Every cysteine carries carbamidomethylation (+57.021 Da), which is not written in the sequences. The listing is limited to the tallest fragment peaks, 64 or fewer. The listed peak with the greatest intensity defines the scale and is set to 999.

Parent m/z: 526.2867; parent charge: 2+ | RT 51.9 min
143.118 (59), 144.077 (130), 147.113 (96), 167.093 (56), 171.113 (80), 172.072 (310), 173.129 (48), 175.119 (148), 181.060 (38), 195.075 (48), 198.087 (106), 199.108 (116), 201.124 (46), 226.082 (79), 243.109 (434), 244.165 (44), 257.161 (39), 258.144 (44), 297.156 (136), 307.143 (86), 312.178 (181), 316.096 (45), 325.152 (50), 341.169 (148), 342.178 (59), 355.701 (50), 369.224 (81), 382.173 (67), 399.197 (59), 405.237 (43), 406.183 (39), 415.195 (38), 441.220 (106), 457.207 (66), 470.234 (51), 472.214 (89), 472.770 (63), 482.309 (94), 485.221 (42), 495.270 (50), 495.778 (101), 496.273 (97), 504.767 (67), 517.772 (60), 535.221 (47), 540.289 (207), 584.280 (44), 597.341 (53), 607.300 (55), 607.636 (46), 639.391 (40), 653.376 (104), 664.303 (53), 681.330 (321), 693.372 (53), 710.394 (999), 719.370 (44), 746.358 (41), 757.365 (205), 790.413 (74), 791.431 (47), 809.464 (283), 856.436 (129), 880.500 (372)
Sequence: (carb)-QAVGLVEHR [0.99]
Modifications: carbamylation on the N-terminus
Calculated monoisotopic mass: 1050.5570 Da
Intensity explained: 55%
Protein match: Unconventional prefoldin RPB5 interactor 1 (URI1, O94763)
Residues: 112-120
Organism: Homo sapiens
Order taken from the database: none
Annotation: 143.12 [int. AV-CO] | 144.08 [a1] | 171.11 [int. AV] | 172.07 [b1] | 175.12 [y1] | 226.08 [b2-NH3] | 243.11 [b2] | 312.18 [y2] | 325.15 [b3-NH3] | 342.18 [b3] | 355.70 [y6²⁺] | 382.17 [b4-NH3] | 399.20 [b4] | 405.24 [y7²⁺] | 441.22 [y3] | 517.77 [p-NH3²⁺] | 540.29 [y4] | 653.38 [y5] | 693.37 [y6-NH3] | 710.39 [y6] | 809.46 [y7] | 880.50 [y8]

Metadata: Organism of origin: Homo sapiens. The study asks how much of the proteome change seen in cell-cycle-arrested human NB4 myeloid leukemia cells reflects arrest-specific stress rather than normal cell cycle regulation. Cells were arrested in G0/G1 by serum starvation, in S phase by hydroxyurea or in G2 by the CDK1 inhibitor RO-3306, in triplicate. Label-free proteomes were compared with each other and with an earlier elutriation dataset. Sample conditions: strain: NB4; material: cells; medium: RPMI-1640; method: label-free nanoLC-MS/MS, Q Exactive, Top10 HCD. Proteins were digested with trypsin. The technique used to fragment the peptides was HCD.